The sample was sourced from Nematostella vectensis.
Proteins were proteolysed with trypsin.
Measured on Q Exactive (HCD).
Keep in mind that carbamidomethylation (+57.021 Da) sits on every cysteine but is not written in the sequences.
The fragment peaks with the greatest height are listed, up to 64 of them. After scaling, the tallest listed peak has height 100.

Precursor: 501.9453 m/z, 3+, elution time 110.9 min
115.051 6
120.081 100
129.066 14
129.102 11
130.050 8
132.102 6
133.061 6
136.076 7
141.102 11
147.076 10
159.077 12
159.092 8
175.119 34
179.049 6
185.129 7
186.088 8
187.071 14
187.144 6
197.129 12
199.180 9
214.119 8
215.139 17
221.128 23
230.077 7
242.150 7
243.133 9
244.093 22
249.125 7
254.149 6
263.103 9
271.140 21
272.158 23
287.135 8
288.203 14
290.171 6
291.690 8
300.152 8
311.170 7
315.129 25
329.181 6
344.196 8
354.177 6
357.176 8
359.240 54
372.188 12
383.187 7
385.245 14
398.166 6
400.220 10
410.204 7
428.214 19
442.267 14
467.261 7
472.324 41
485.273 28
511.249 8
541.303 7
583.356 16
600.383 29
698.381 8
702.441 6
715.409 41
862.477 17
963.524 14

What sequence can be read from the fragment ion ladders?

With m/z 501.9453 and charge 3+, the precursor has a neutral mass of 1502.814 Da.

y ions, from the C-terminus, starting at water plus a proton (19.018):
y1 175.119: +156.101 = R
y2 288.203: +113.084 = L/I
y3 359.240: +71.037 = A
y4 472.324: +113.084 = L/I
y5 600.383: +128.059 = Q
y6 715.409: +115.026 = D
y7 862.477: +147.068 = F
y8 963.524: +101.047 = T
Final y -> MH+: 540.30 = a gap that this step does not resolve

b series read N-terminus first; origin at a proton (1.007):
b 129.066: +128.059 = a gap that could be Q, or A + G
b 186.088: +57.022 = G
b 315.129: +129.041 = E
b 428.214: +113.085 = L/I
b 541.303: +113.089 = L/I

Partial sequence: (128.059 Da)GELLTFDQLALR. L is written for L/I.

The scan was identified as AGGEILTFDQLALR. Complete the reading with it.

Gap 128.059 -> AG (128.059)
The whole peptide comes to 1502.809 Da, against 1502.814 measured.

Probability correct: 0.99
Assigned peaks:
imm(F) 120.08
y3 359.24
y4 472.32
y6 715.41
y1 175.12
y5 600.38
b4 315.13
int(TF-CO) 221.13
int(DQ) 244.09
b5 428.21
y7 862.48
int(LT) 215.14
y5-NH3 583.36
b2 129.07
int(GE) 187.07
y8 963.52
y2 288.20
int(LT-H2O) 197.13
int(GE-CO) 159.08
a5 400.22
int(EI) 243.13
int(FD) 263.10
int(DQL) 357.18
y6-NH3 698.38
a4 287.14
b3 186.09
int(TF) 249.13
int(LA) 185.13
b5-H2O 410.20
b6 541.30
int(QL) 242.15
int(GG) 115.05
int(LT-CO) 187.14